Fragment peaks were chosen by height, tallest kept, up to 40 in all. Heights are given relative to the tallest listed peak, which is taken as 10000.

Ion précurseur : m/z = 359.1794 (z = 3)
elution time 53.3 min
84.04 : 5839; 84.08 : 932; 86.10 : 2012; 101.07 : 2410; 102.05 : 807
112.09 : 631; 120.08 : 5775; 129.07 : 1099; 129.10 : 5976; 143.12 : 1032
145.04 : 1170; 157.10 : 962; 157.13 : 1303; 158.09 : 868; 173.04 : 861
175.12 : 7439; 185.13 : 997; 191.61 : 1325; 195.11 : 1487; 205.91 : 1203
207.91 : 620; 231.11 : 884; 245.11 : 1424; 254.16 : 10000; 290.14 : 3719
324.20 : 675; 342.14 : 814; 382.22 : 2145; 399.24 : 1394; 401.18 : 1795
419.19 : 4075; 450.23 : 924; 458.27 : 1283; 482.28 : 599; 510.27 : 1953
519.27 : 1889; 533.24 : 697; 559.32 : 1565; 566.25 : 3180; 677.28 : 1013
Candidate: RPQQFEDR
Conf.: 99%
Monoisotopic mass: 1074.5207 Da | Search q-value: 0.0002 | Neutral mass: 1074.516 Da | Order not shown by the fragments: R1-P2
Ion assignments: 84.04 = E-18 immonium; 101.07 = Q immonium; 102.05 = E immonium; 112.09 = R-17 immonium; 120.08 = F immonium; 158.09 = y1-17; 175.12 = y1; 191.61 = b3^2; 254.16 = b2; 290.14 = y2; 382.22 = b3; 401.18 = y3-18; 419.19 = y3; 482.28 = a4; 510.27 = b4; 566.25 = y4; 677.28 = y5-17

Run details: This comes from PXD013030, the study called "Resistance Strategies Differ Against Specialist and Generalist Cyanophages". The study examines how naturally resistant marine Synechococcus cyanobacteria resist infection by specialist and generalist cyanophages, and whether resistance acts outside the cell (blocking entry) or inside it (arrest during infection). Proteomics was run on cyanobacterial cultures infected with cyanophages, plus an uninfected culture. The peptides result from digestion with trypsin. For these measurements the instrument was Q Exactive and fragmentation was done by HCD.